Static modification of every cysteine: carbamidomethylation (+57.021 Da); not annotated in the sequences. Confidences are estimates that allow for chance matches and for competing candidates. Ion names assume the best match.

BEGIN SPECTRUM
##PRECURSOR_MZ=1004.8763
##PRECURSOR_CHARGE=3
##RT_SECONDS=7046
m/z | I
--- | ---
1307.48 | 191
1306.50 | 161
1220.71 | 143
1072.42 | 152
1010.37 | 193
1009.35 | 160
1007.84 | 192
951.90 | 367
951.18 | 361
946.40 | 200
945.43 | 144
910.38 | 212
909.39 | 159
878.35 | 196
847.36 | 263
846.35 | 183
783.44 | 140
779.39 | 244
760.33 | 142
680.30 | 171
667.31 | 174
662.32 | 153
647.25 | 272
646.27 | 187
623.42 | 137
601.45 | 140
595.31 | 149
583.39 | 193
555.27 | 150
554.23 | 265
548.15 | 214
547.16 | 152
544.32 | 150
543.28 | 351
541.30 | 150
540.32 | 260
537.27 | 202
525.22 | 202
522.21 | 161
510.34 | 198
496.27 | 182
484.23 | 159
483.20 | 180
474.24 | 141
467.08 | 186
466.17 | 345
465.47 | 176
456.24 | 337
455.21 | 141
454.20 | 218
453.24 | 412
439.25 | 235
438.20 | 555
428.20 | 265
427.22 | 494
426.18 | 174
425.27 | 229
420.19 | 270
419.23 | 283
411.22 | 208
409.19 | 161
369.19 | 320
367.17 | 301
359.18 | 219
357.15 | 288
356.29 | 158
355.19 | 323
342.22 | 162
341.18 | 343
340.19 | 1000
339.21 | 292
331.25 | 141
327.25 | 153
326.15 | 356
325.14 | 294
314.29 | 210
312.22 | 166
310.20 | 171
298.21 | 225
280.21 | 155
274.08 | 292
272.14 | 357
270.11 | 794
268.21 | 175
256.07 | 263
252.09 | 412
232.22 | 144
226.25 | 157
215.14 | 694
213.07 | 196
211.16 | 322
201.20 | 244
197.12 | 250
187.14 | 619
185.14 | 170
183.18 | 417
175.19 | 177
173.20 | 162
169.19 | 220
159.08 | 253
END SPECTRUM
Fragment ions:
y1 175.19
y2 232.22
y3 331.25
y5 543.28
y5^2 272.14
y17^2 951.18
y18^2 1007.84
y22^2 1220.71
b2 201.20
b5 474.24
b2-H2O 183.18
b3-H2O 270.11
b4-H2O 369.19
b5-H2O 456.24
a2 173.20
y8 or y25^3 909.39
y9 or y19^2 1072.42
y5 isotope 544.32
Assignment: VTSVSVSPLELPDLVAVSFYHNDVLVGR [0.90]
Mods: none
Chemical formula: C137H218N34O42
Theoretical neutral mass: 3011.5968 Da
Share of listed intensity explained: 19%
Bond coverage: 9 of 27
Taxon: Salmonella phage
Observed mass: 3011.607 Da

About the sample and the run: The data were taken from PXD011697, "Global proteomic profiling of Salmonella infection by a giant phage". Species sampled: Salmonella phage SPN3US. The sample: material: cells; medium: M9CA medium with glucose. The proteins were cleaved with trypsin. The mass spectrometer used for acquisition was Orbitrap Fusion Lumos. Expect fragment mass errors of up to 0.5 m/z.